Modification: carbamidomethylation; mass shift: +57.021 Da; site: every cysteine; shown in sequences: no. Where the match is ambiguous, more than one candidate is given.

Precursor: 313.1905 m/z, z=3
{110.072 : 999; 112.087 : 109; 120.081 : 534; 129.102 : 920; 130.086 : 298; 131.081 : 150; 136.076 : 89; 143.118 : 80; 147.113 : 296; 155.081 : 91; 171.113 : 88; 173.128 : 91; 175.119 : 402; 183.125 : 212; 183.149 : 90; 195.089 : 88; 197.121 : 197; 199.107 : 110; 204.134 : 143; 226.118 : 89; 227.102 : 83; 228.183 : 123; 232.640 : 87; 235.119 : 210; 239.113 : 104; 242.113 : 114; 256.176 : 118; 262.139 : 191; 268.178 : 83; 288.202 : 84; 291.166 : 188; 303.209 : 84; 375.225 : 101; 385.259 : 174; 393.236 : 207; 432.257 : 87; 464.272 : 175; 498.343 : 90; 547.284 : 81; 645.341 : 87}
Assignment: RVHAVIDK
Estimated confidence: very strong, 99%
Modifications: none; Chemical formula: C41H72N14O11; Calculated mass: 936.5505 Da; Precursor mass error: -0.9 ppm
Labelled peaks: 110.07 is immonium H; 129.10 is y1-H2O; 120.08 is b2-NH3++; 130.09 is y1-NH3; 147.11 is y1; 393.24 is b3; 197.12 is b3++; 262.14 is y2; 464.27 is b4; 228.18 is a2; 256.18 is b2; 112.09 is immonium R-NH3; 375.23 is y3; 171.11 is internal-AV; 232.64 is b4++; 143.12 is internal-AV-CO

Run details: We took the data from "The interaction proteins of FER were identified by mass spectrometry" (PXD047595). The biological material was derived from Arabidopsis thaliana. Recorded for this sample: genotype: FER-GFP transgenic; treatment: FER-GFP pull-down. The proteins had been digested by trypsin. MS/MS on Q Exactive Plus, fragmentation by HCD.